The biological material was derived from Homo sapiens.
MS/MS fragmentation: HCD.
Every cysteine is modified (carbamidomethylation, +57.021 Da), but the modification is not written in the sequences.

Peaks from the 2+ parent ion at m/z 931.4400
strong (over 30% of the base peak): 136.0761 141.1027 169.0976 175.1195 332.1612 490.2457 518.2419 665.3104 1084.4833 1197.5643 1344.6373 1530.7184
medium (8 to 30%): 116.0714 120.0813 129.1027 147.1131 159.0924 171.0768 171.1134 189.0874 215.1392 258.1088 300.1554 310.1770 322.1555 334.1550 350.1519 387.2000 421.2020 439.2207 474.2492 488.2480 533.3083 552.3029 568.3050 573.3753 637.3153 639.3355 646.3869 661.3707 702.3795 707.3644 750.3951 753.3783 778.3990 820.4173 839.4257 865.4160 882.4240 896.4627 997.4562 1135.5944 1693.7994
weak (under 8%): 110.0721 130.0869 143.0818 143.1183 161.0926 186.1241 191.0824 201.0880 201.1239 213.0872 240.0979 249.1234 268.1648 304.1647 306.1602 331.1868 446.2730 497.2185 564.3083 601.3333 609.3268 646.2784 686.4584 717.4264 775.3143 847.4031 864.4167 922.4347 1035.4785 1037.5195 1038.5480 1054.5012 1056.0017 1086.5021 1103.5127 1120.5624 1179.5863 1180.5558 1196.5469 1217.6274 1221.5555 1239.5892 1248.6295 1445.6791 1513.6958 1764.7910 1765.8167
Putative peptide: PAYWFLSDENSLEYK [99%]
PTMs: none; Formula: C88H120N18O27; Calculated monoisotopic mass: 1860.8570 Da; Matched intensity: 64%; Bond coverage: 13 of 14; Taxon: Homo sapiens
Explained peaks: 120.08 [immonium F], 129.10 [y1-H2O], 130.09 [y1-NH3], 136.08 [immonium Y], 141.10 [a2], 147.11 [y1], 159.09 [immonium W], 169.10 [b2], 201.12 [internal LS], 304.16 [a3], 306.16 [internal WF-CO], 310.18 [y2], 322.16 [internal YW-CO], 332.16 [b3], 334.16 [internal WF], 350.15 [internal YW], 439.22 [y3], 490.25 [a4], 497.22 [internal YWF], 518.24 [b4], 552.30 [y4], 637.32 [a5], 639.34 [y5], 665.31 [b5], 750.40 [a6], 753.38 [y6], 778.40 [b6], 864.42 [y7-H2O], 882.42 [y7], 922.43 [parent-H2O++], 997.46 [y8], 1084.48 [y9], 1197.56 [y10], 1344.64 [y11], 1513.70 [y12-NH3], 1530.72 [y12]